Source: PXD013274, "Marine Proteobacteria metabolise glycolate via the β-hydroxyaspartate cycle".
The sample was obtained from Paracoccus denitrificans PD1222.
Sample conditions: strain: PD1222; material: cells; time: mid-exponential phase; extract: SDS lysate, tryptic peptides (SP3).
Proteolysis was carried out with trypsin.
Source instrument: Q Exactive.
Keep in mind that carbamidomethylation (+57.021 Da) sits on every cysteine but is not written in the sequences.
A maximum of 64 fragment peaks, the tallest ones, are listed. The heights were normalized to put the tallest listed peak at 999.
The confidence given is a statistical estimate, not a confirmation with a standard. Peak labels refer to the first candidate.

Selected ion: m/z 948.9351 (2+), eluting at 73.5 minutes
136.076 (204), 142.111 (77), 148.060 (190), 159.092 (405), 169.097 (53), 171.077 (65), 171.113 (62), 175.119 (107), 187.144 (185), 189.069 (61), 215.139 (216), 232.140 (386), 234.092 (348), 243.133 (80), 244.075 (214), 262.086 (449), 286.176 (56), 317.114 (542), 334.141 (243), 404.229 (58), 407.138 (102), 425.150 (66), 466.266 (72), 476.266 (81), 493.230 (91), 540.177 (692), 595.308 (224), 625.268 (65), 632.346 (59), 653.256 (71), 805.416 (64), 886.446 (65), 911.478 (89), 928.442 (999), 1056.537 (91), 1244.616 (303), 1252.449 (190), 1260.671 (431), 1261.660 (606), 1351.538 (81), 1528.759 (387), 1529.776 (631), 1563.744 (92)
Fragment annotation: 148.060 y1; 334.141 y2; 928.442 y8; 1056.537 y9; 1244.616 y11; 262.086 b2; 425.150 b3; 540.177 b4; 653.256 b5; 1563.744 b14; 244.075 b2-H2O; 407.138 b3-H2O; 234.092 a2; 625.268 a5; 187.144 internal IT-CO; 215.139 internal IT; 243.133 internal IE; 466.266 internal PPGTI; 493.230 internal TYDI; 595.308 internal PPGTIE; 136.076 immonium Y; 159.092 immonium W
Putative peptide: CTYDITSKPPGTIEWE [very high]
Modifications: only the fixed ones | Chemical formula: C84H125N19O29S | Theoretical neutral mass: 1895.8611 Da | Share of listed intensity explained: 57% | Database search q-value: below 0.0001 | Taxon: Paracoccus denitrificans | Precursor neutral mass: 1895.856 Da